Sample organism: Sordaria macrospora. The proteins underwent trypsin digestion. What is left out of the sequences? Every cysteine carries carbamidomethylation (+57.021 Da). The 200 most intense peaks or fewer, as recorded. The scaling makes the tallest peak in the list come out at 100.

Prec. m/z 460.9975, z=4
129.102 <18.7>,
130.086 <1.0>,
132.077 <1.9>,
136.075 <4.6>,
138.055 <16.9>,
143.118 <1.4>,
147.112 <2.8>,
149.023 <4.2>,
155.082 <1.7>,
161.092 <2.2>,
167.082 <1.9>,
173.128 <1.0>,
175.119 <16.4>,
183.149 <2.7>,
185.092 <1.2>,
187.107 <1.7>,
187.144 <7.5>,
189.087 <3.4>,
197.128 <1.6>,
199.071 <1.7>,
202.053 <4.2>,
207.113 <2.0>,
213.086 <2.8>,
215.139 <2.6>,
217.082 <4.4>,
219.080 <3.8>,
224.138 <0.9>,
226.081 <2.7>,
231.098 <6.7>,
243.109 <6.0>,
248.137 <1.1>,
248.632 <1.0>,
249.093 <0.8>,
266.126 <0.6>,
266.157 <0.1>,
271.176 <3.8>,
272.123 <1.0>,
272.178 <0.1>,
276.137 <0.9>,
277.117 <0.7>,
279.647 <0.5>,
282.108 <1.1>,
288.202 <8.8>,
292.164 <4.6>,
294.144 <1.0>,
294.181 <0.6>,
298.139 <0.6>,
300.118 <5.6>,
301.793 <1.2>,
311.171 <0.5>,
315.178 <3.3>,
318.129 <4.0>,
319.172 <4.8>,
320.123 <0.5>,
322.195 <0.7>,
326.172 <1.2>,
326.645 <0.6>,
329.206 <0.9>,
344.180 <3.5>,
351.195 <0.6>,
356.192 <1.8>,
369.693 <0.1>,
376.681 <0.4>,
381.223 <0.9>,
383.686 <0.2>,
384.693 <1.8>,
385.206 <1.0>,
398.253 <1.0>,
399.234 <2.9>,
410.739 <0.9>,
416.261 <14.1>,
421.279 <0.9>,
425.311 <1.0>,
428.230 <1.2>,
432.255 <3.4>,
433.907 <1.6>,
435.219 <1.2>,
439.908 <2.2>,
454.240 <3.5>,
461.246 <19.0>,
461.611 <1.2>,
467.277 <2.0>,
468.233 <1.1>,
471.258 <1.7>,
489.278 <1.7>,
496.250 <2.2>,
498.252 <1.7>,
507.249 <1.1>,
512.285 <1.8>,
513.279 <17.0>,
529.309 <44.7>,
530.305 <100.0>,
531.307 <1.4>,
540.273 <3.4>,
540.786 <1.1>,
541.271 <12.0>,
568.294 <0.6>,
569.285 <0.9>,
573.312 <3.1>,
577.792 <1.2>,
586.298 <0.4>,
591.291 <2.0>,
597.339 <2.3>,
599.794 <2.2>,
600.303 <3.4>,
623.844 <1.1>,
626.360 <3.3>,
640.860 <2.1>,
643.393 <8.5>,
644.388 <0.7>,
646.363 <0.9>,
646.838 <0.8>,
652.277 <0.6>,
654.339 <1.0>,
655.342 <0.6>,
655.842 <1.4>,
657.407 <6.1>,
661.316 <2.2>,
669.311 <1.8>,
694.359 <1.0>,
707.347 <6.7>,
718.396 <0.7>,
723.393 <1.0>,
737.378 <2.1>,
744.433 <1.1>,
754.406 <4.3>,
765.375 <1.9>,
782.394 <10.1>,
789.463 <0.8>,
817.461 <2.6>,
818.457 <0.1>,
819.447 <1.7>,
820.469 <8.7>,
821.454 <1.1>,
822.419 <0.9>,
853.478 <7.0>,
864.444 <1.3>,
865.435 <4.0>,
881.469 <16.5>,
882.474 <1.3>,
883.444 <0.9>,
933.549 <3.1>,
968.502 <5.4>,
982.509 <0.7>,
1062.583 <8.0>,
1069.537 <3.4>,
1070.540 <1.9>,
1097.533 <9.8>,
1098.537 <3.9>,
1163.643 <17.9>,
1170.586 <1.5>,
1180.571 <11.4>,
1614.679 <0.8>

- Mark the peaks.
  175.119: y1; 288.202: y2; 416.261: y3; 530.305: y4; 643.393: y5; 322.195: y5++; 744.433: y6; 276.137: b2; 669.311: b5; 782.394: b6; 881.469: b7; 968.502: b8; 1097.533: b9; 599.794: b10++; 271.176: y2-NH3; 398.253: y3-H2O; 399.234: y3-NH3; 513.279: y4-NH3; 626.360: y5-NH3; 428.230: y7-H2O++; 652.277: b5-NH3; 326.645: b5-NH3++; 718.396: b6-CH4SO; 765.375: b6-NH3; 817.461: b7-CH4SO; 864.444: b7-NH3; 540.273: b9-H2O++; 1180.571: b10-H2O; 591.291: b10-NH3++; 385.206: a3; 754.406: a6; 1069.537: a9; 187.107: int VS; 187.144: int TI-CO; 189.087: int SE-CO; 197.128: int TI-H2O; 199.071: int SE-H2O; 213.086: int ET-H2O; 215.139: int TI; 217.082: int SE; 231.098: int ET; 243.109: int NQ; 266.126: int HQ; 300.118: int SET-H2O; 318.129: int SET; 326.172: int ETI-H2O; 344.180: int ETI; 356.192: int INQ; 272.178: y2-NH3 M+1; 531.307: y4 M+1; 818.457: b7-CH4SO M+1; 882.474: b7 M+1; 1070.540: a9 M+1; 1098.537: b9 M+1

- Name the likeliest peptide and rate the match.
  M(+15.99)KHQQLVSETINQIR
Confidence: secure
Other candidates: nothing close

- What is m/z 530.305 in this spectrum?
  The signal at m/z 530.305 is annotated y4: the last 4 residues (NQIR), charge 1+.

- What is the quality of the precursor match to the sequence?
  theoretical_mz=460.9979; error=-0.9 ppm.